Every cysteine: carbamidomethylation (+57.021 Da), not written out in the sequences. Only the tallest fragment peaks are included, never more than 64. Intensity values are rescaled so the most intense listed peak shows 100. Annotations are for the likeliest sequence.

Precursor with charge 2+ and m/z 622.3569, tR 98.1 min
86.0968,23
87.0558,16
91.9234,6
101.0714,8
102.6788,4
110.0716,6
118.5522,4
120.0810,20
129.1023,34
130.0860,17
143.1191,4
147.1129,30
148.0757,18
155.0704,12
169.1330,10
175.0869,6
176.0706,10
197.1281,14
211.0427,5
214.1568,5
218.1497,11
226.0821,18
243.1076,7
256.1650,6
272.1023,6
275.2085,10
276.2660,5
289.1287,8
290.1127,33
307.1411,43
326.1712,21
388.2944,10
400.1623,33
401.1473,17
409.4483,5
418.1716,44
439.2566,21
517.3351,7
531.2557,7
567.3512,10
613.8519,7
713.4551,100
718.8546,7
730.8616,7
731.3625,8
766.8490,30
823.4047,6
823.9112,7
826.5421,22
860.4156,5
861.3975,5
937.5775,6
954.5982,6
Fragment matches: 86.0968: imm. L/I, 87.0558: imm. N, 101.0714: imm. Q, 120.0810: imm. F, 129.1023: y1-H2O+, 130.0860: y1-NH3+, 147.1129: y1+, 148.0757: a1+, 169.1330: int PV-CO, 176.0706: b1+, 197.1281: int PV, 243.1076: int NQ, 272.1023: b2-H2O+, 275.2085: y2+, 290.1127: b2+, 326.1712: int PVE, 388.2944: y3+, 400.1623: b3-H2O+, 401.1473: b3-NH3+, 418.1716: b3+, 439.2566: int LPVE, 517.3351: y4+, 531.2557: b4+, 567.3512: int PVELK, 713.4551: y6+, 826.5421: y7+, 937.5775: y8-NH3+, 954.5982: y8+
Peptide matches:
  [+27.9949]-FNQLPVELKK (80%)
  anything else (20%)

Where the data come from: Derived from Homo sapiens. The proteins had been digested by trypsin. Setup: Q Exactive, HCD.